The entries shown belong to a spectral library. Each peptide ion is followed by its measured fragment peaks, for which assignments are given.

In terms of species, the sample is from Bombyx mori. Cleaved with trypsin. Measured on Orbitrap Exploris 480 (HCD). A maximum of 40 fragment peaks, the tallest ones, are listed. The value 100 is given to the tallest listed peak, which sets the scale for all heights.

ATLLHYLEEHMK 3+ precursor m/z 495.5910
• 157.133 (rel. 9)
• 159.092 (rel. 4)
• 173.092 (rel. 10) "b2"
• 175.119 (rel. 15)
• 185.129 (rel. 9)
• 187.145 (rel. 8)
• 199.181 (rel. 4)
• 201.124 (rel. 4)
• 215.140 (rel. 8)
• 219.150 (rel. 67)
• 233.165 (rel. 11)
• 243.135 (rel. 5)
• 247.145 (rel. 27)
• 251.152 (rel. 10)
• 261.159 (rel. 5)
• 273.129 (rel. 4)
• 278.154 (rel. 5) "y2"
• 301.127 (rel. 4)
• 364.235 (rel. 5)
• 377.211 (rel. 4)
• 415.214 (rel. 6) "y3"
• 476.285 (rel. 4)
• 501.315 (rel. 23)
• 511.300 (rel. 4)
• 543.755 (rel. 19) "y8^2"
• 568.327 (rel. 4)
• 600.298 (rel. 7) "y9^2"
• 630.357 (rel. 48)
• 647.365 (rel. 7)
• 672.302 (rel. 6)
• 673.298 (rel. 9) "y5"
• 692.331 (rel. 6)
• 743.443 (rel. 100)
• 786.384 (rel. 12) "y6"
• 805.415 (rel. 6)
• 876.455 (rel. 6)
• 890.512 (rel. 30)
• 892.508 (rel. 5)
• 949.450 (rel. 14) "y7"
• 1086.504 (rel. 5) "y8"
ID confidence: 0.99

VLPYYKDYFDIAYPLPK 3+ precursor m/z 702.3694
• 159.092 (rel. 9)
• 183.150 (rel. 14) "int. LP-CO"
• 185.165 (rel. 75) "a2"
• 199.108 (rel. 12)
• 201.124 (rel. 9) "int. DI-CO"
• 202.083 (rel. 10)
• 211.145 (rel. 16) "int. LP"
• 213.161 (rel. 24) "b2"
• 226.156 (rel. 14) "y2-H2O"
• 227.103 (rel. 29)
• 229.119 (rel. 13) "int. DI"
• 233.129 (rel. 39) "int. PY-CO"
• 244.166 (rel. 100) "y2"
• 248.161 (rel. 11)
• 261.124 (rel. 35) "int. PY"
• 292.166 (rel. 10) "int. YK"
• 293.114 (rel. 9)
• 326.135 (rel. 14)
• 383.156 (rel. 15)
• 389.184 (rel. 12)
• 395.230 (rel. 21)
• 408.179 (rel. 34)
• 454.303 (rel. 42) "y4"
• 458.187 (rel. 13)
• 475.227 (rel. 13)
• 494.298 (rel. 9)
• 546.739 (rel. 19)
• 589.289 (rel. 11)
• 617.369 (rel. 23) "y5"
• 688.408 (rel. 31) "y6"
• 689.427 (rel. 9)
• 783.409 (rel. 32)
• 801.493 (rel. 11) "y7"
• 916.518 (rel. 18) "y8"
• 946.476 (rel. 11)
• 1003.483 (rel. 11)
• 1060.513 (rel. 14)
• 1063.586 (rel. 10) "y9"
• 1092.472 (rel. 21)
• 1341.674 (rel. 14) "y11"
ID confidence: 0.99

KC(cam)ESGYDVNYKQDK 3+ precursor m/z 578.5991
• 175.120 (rel. 5)
• 183.149 (rel. 3)
• 185.093 (rel. 3)
• 211.145 (rel. 2)
• 262.140 (rel. 3) "y2"
• 290.081 (rel. 3)
• 357.140 (rel. 3)
• 371.241 (rel. 10)
• 372.190 (rel. 3) "y3-H2O"
• 373.172 (rel. 3) "y3-NH3"
• 390.200 (rel. 4) "y3"
• 398.206 (rel. 3) "y6^2"
• 421.706 (rel. 4)
• 447.740 (rel. 3) "y7^2"
• 461.225 (rel. 3)
• 461.718 (rel. 3)
• 470.231 (rel. 41)
• 512.777 (rel. 15)
• 517.770 (rel. 6)
• 518.298 (rel. 5) "y4"
• 520.236 (rel. 4)
• 526.774 (rel. 100)
• 560.235 (rel. 2)
• 562.228 (rel. 5) "b5"
• 569.286 (rel. 2)
• 583.324 (rel. 3)
• 654.309 (rel. 3)
• 681.362 (rel. 6) "y5"
• 725.296 (rel. 4) "b6"
• 755.368 (rel. 4)
• 778.377 (rel. 4) "y6-NH3"
• 795.403 (rel. 8) "y6"
• 803.352 (rel. 2) "y13^2"
• 823.297 (rel. 2) "b7-NH3"
• 840.315 (rel. 12) "b7"
• 842.405 (rel. 14)
• 894.475 (rel. 2) "y7"
• 927.495 (rel. 4)
• 939.451 (rel. 7)
• 1009.495 (rel. 3) "y8"
ID confidence: 0.99

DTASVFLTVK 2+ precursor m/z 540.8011
• 120.081 (rel. 74) "imm(F)"
• 126.055 (rel. 16)
• 129.066 (rel. 11)
• 129.102 (rel. 55) "y1-H2O"
• 130.087 (rel. 43) "y1-NH3"
• 136.076 (rel. 55)
• 144.066 (rel. 76)
• 147.113 (rel. 70) "y1"
• 159.093 (rel. 13)
• 171.077 (rel. 15)
• 173.129 (rel. 13) "int. TV-CO"
• 175.120 (rel. 39)
• 189.088 (rel. 93) "a2"
• 197.129 (rel. 11) "int. LT-H2O"
• 199.072 (rel. 100) "b2-H2O"
• 201.124 (rel. 25) "int. TV"
• 215.139 (rel. 14) "int. LT"
• 217.082 (rel. 50) "b2"
• 229.119 (rel. 25)
• 240.135 (rel. 13)
• 246.182 (rel. 17) "y2"
• 270.110 (rel. 36) "b3-H2O"
• 334.177 (rel. 15) "int. SVF"
• 344.199 (rel. 13)
• 347.230 (rel. 32) "y3"
• 357.141 (rel. 16) "b4-H2O"
• 366.146 (rel. 63)
• 460.313 (rel. 15) "y4"
• 584.354 (rel. 22)
• 607.380 (rel. 48) "y5"
• 608.347 (rel. 28)
• 647.358 (rel. 15)
• 697.441 (rel. 13)
• 706.455 (rel. 22) "y6"
• 722.436 (rel. 12)
• 793.486 (rel. 56) "y7"
• 850.470 (rel. 12)
• 851.472 (rel. 19)
• 864.521 (rel. 47) "y8"
• 966.499 (rel. 35)
ID confidence: 0.99

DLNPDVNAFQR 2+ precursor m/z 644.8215
• 136.076 (rel. 8)
• 141.103 (rel. 7)
• 147.113 (rel. 7)
• 169.134 (rel. 5)
• 175.119 (rel. 20) "y1"
• 183.113 (rel. 6)
• 185.093 (rel. 5) "int. PD-CO"
• 197.129 (rel. 5)
• 199.108 (rel. 7)
• 201.124 (rel. 100) "a2"
• 212.104 (rel. 5) "int. NP"
• 213.087 (rel. 16) "int. PD"
• 227.103 (rel. 9)
• 228.135 (rel. 4) "int. LN"
• 229.119 (rel. 33) "b2"
• 244.166 (rel. 6)
• 293.078 (rel. 5)
• 303.179 (rel. 5) "y2"
• 312.156 (rel. 4) "int. PDV"
• 328.152 (rel. 5)
• 341.219 (rel. 20)
• 343.161 (rel. 7) "b3"
• 450.248 (rel. 10) "y3"
• 473.742 (rel. 17) "y8^2"
• 513.737 (rel. 7)
• 521.284 (rel. 11) "y4"
• 595.302 (rel. 4)
• 618.302 (rel. 4) "y5-NH3"
• 635.328 (rel. 30) "y5"
• 699.384 (rel. 12)
• 734.397 (rel. 41) "y6"
• 849.423 (rel. 24) "y7"
• 862.447 (rel. 4)
• 929.448 (rel. 5) "y8-NH3"
• 946.477 (rel. 100) "y8"
• 963.495 (rel. 7)
• 1060.521 (rel. 11) "y9"
• 1071.491 (rel. 5)
• 1092.545 (rel. 5)
• 1184.574 (rel. 4)
ID confidence: 0.99

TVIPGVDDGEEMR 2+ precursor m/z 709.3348
• 147.113 (rel. 15)
• 155.082 (rel. 20) "int. PG"
• 173.129 (rel. 55) "a2"
• 175.119 (rel. 12) "y1"
• 201.124 (rel. 72) "b2"
• 219.113 (rel. 5)
• 226.156 (rel. 3)
• 233.166 (rel. 8)
• 247.108 (rel. 3)
• 254.151 (rel. 6) "int. PGV"
• 260.196 (rel. 3)
• 261.160 (rel. 14)
• 264.135 (rel. 15)
• 286.149 (rel. 3)
• 294.182 (rel. 4)
• 306.161 (rel. 10) "y2"
• 314.208 (rel. 4) "b3"
• 369.178 (rel. 8) "int. PGVD"
• 435.205 (rel. 4) "y3"
• 484.204 (rel. 7) "int. PGVDD"
• 486.761 (rel. 6)
• 552.736 (rel. 61) "y10^2"
• 609.274 (rel. 4) "y11^2"
• 621.268 (rel. 28) "y5"
• 676.814 (rel. 11)
• 691.403 (rel. 7)
• 736.295 (rel. 19) "y6"
• 851.322 (rel. 24) "y7"
• 898.422 (rel. 3)
• 932.411 (rel. 3)
• 950.391 (rel. 10) "y8"
• 951.378 (rel. 4)
• 972.516 (rel. 15)
• 1007.412 (rel. 34) "y9"
• 1043.560 (rel. 5)
• 1086.459 (rel. 3) "y10-H2O"
• 1087.449 (rel. 3)
• 1104.465 (rel. 100) "y10"
• 1156.640 (rel. 4)
• 1217.555 (rel. 6) "y11"
ID confidence: 0.99